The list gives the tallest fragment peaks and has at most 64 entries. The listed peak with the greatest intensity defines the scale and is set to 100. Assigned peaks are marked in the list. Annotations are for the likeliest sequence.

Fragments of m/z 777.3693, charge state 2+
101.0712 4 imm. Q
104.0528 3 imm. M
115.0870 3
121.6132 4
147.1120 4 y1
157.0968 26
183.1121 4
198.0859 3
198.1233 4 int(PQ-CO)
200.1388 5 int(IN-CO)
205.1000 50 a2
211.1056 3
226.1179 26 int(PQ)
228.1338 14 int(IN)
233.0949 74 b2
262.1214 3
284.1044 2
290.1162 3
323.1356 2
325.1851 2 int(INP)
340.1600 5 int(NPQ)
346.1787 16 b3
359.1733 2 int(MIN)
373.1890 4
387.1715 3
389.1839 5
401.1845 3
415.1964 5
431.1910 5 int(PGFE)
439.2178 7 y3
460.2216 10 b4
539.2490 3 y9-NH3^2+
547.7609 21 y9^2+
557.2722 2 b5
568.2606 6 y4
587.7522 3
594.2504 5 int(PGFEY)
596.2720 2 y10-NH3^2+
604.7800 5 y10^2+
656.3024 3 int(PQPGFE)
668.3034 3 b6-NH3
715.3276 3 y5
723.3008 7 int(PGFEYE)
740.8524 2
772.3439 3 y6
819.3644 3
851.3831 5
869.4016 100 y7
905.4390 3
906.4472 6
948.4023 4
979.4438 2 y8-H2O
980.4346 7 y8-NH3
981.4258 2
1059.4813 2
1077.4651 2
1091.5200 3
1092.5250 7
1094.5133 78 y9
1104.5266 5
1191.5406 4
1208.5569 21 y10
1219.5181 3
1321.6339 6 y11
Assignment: TMINPQPGFEYEK, almost certain
PTMs: none | Precursor mass error: +0.6 ppm | Share of listed intensity explained: 80% | Cleavages seen: 10 of 12 | Protein match: Delta(24)-sterol reductase (AXG93_3544s1030, A0A176VRE0) | Organism: Marchantia polymorpha | Measured neutral mass: 1552.724 Da | Residues the ladder does not order: T1-M2, Y11-E12

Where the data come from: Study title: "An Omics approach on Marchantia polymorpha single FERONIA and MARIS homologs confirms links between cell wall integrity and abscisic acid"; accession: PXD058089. Source species: Marchantia polymorpha. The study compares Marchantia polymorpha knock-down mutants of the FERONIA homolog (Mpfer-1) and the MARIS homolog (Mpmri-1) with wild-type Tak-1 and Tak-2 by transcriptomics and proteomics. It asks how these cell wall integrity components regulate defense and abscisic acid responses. Experimental condition: run type: fraction series; material: thallus with rhizoids; pooled conditions: Tak-1, Tak-2, Mpfer-1, Mpmri-1; extract: strong cation exchange fractionation; fraction: SCX fraction 6. Protease: trypsin. The spectra come from Q Exactive Plus, and fragmentation was by HCD.